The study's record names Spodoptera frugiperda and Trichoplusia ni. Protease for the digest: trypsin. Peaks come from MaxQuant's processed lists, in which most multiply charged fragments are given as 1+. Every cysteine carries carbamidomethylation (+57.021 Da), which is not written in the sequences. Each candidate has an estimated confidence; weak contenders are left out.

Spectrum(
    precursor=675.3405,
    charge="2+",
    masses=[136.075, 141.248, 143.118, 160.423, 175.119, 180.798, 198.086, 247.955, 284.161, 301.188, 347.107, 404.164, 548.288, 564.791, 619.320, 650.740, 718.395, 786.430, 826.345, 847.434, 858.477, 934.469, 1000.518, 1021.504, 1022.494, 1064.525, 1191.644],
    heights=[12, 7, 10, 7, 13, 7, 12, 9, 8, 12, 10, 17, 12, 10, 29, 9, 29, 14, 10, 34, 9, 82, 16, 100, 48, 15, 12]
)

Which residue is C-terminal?
It is arginine (R).

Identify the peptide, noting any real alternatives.
GTGLSSEVAELMR (confidence 0.99)

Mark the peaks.
175.12: y1
198.09: b3-H2O
548.29: y4
619.32: y5
718.40: y6
847.43: y7
934.47: y8
1021.50: y9